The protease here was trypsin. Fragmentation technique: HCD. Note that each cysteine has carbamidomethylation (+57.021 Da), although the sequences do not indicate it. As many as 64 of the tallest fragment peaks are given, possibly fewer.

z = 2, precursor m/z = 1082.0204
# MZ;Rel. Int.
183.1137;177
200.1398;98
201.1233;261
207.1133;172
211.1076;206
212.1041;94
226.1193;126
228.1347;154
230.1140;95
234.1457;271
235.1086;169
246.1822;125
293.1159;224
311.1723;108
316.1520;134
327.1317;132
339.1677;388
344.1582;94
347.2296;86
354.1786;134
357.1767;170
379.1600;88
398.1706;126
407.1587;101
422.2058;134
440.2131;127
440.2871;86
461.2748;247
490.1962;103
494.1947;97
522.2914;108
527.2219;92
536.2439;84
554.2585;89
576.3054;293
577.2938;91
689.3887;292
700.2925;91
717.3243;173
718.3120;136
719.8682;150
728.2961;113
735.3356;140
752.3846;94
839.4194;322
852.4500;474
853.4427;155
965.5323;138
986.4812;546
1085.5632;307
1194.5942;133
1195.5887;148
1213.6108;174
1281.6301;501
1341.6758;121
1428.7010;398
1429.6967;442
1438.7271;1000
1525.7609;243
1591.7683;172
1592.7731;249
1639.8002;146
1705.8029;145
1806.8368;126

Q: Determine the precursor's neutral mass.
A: 2162.026 Da. Working: subtract the proton mass 1.00728 from the m/z, then multiply by 2.

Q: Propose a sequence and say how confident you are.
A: EVQTNYFSNDIYLDNISK
Match confidence: 0.99
Alternative assignments: none in contention

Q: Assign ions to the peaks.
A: int. VQ-CO at 200.1398, a_2 at 201.1233, int. FS-CO at 207.1133, b_2-H2O at 211.1076, int. QT-H2O at 212.1041, int. VQ at 228.1347, int. QT at 230.1140, y_2 at 234.1457, int. FS at 235.1086, b_3-H2O at 339.1677, int. QTN at 344.1582, y_3 at 347.2296, b_3 at 357.1767, int. TNY at 379.1600, int. YFS at 398.1706, b_4-H2O at 440.2131, y_4 at 461.2748, b_5-H2O at 554.2585, y_5 at 576.3054, y_6 at 689.3887, b_6-H2O at 717.3243, b_6-NH3 at 718.3120, b_6 at 735.3356, y_7 at 852.4500, y_8 at 965.5323, y_10 at 1194.5942, y_10 isotope at 1195.5887, y_11 at 1281.6301, y_12 at 1428.7010, y_12 isotope at 1429.6967, y_13 at 1591.7683, y_13 isotope at 1592.7731, y_14 at 1705.8029, y_15 at 1806.8368

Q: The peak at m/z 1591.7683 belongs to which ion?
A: What appears at m/z 1591.7683 is y_13, namely the last 13 residues (YFSNDIYLDNISK), charge 1+.

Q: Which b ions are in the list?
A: b3 and b6.